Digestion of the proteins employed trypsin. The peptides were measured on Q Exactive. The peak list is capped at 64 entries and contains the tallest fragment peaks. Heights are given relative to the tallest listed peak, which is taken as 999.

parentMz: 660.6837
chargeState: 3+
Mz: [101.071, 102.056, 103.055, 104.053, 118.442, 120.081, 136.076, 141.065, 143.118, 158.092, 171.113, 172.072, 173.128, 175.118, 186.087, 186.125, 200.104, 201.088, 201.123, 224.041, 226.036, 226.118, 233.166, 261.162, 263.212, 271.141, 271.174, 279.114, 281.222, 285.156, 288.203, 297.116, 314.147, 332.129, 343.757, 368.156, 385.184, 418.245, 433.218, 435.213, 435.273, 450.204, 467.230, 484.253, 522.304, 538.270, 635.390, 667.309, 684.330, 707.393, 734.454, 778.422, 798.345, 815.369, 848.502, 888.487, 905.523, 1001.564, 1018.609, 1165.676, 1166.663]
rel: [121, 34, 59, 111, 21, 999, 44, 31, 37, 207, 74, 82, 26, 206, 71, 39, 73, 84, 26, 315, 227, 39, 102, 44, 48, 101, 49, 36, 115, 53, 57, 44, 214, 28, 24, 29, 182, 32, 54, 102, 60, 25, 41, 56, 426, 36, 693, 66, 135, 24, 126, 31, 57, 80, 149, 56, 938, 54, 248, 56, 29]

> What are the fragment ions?
y1: 175.118
y2: 288.203
y3: 435.273
y4: 522.304
y5: 635.390
y6: 734.454
y7: 848.502
y8: 905.523
y9: 1018.609
y10: 1165.676
b2: 186.087
b3: 314.147
b4: 385.184
b5: 484.253
b7: 684.330
b8: 815.369
y2-NH3: 271.174
y3-NH3: 418.245
y8-NH3: 888.487
b3-NH3: 297.116
b4-NH3: 368.156
b5-NH3: 467.230
b7-NH3: 667.309
b8-NH3: 798.345
a2: 158.092
AV-CO internal: 143.118
AV internal: 171.113
GN internal: 172.072
IS-CO internal: 173.128
AQ internal: 200.104
AE internal: 201.088
IS internal: 201.123
FI-CO internal: 233.166
FI internal: 261.162
AQA internal: 271.141
MF internal: 279.114
IGN internal: 285.156
AEM internal: 332.129
imm. Q: 101.071
imm. E: 102.056
imm. M: 104.053
imm. F: 120.081

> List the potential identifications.
NAQAVAEMFIGNVISFLR
Est. probability: 99%

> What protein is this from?
Putative 2-hydroxyacid dehydrogenase YoaD (yoaD, O34815), residues 114 to 131.

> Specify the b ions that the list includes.
b2, b3, b4, b5, b7 and b8.

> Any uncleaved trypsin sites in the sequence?
Zero missed sites.

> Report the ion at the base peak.
m/z 120.081 is assigned as imm. F, that is, the immonium ion of phenylalanine.